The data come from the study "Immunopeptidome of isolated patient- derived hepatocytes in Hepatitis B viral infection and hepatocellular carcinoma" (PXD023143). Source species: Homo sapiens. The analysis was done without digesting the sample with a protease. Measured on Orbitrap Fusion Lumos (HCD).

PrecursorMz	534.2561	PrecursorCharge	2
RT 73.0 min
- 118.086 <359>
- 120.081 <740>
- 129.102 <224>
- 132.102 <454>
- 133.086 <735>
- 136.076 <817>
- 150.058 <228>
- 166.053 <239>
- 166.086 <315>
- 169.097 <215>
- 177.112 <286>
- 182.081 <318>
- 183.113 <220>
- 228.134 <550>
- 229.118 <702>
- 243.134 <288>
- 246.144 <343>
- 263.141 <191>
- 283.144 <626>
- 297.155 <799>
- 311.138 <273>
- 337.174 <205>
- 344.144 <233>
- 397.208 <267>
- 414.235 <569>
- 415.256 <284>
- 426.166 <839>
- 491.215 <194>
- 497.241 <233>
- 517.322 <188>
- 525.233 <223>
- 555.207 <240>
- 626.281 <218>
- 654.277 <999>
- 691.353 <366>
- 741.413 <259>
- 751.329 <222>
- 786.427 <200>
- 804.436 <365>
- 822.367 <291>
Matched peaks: 118.086 y1+ +V; 246.144 y2+ +Q; 414.235 y4+ +PA; 311.138 b2+ +YF; 426.166 b3+ +D; 525.233 b4+ +V; 654.277 b5+ +E; 751.329 b6+ +P; 822.367 b7+ +A; 228.134 y2-H2O+; 229.118 y2-NH3+; 397.208 y4-NH3+; 283.144 a2+; 497.241 a4+; 626.281 a5+; 169.097 internal PA; 297.155 internal PAQ; 344.144 internal DVE; 491.215 internal FDVE; 120.081 imm(F); 136.076 imm(Y)
Leading candidate: YFDVEPAQV (confident, 99%)
Precursor error: +0.5 ppm; Explained intensity: 63%; Cleavages seen: 7 of 8; Protein: Protein YIPF3 (YIPF3, Q9GZM5); Residues: 121-129; Measured neutral mass: 1066.498 Da; Order not shown by the fragments: Y1-F2